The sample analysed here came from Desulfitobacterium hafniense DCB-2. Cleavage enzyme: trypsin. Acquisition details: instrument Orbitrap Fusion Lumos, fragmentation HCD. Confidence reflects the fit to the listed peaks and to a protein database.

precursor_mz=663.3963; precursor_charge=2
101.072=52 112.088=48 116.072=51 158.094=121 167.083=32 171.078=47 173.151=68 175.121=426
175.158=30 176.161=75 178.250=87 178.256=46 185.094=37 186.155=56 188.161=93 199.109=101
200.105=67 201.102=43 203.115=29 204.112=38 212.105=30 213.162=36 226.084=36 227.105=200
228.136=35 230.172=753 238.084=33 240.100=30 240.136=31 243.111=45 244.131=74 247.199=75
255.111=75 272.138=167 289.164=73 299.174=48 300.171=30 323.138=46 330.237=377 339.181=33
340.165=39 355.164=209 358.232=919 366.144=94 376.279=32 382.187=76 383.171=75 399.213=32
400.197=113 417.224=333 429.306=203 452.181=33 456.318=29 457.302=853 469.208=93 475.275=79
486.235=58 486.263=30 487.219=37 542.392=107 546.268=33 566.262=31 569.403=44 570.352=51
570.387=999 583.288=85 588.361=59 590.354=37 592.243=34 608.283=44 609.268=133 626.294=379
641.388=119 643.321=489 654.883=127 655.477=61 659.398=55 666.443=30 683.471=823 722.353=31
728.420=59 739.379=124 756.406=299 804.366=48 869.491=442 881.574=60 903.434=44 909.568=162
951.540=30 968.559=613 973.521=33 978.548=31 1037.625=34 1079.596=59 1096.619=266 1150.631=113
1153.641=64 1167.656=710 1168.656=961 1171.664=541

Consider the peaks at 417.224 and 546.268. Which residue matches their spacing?
The separation is 129.044, consistent with glutamate (E) at residue mass 129.043.

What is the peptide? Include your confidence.
(tmt)-QVILPEQNR [0.99]

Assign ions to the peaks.
mz,ion
570.387,b3
358.232,b1
457.302,b2
683.471,b4
230.172,intact tag
968.559,y8
643.321,y5
869.491,y7
175.121,y1
626.294,y5-NH3
330.237,a1
417.224,y3
756.406,y6
355.164,internal PEQ
429.306,a2
227.105,internal PE
272.138,y2-NH3
909.568,b6
654.883,precursor-NH3^2
739.379,y6-NH3
158.094,y1-NH3
400.197,y3-NH3
542.392,a3
199.109,internal PE-CO
469.208,internal PEQN
289.164,y2
655.477,a4
881.574,a6
101.072,Imm-Q
112.088,Imm-R-NH3
243.111,internal QN
213.162,internal VI
1037.625,b7
546.268,y4
399.213,y3-H2O
666.443,b4-NH3
951.540,y8-NH3

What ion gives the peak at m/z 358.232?
The ion b1 gives the peak at m/z 358.232; it corresponds to the first residue (Q), charge 1+.

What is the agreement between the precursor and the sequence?
The computed m/z is 663.3906; the error is therefore +8.6 ppm.

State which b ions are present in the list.
b1, b2, b3, b4, b6 and b7.